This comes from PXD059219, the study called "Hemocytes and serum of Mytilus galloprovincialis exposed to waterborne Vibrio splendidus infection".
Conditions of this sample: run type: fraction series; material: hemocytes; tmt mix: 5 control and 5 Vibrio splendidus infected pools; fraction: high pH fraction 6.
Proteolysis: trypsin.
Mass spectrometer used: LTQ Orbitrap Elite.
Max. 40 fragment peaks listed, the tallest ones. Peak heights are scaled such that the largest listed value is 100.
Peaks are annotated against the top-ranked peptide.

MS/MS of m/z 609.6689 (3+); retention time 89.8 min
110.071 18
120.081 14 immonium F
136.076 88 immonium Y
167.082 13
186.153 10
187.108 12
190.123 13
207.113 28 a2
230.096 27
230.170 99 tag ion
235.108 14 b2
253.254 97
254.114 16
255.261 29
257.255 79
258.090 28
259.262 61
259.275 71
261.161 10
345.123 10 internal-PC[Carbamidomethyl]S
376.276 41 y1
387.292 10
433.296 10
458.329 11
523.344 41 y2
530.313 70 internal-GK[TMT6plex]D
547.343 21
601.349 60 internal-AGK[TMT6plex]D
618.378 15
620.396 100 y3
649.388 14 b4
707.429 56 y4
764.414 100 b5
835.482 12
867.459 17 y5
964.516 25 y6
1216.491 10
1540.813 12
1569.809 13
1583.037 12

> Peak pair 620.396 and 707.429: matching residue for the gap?
Spacing 87.033 -> serine (S), residue mass 87.032.

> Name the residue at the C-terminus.
Lysine (K)

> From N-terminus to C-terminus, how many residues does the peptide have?
The peptide is 12 residues long.

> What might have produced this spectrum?
YAGK[TMT6plex]DVPC[Carbamidomethyl]SPFK[TMT6plex]
Estimated confidence: firm, 99%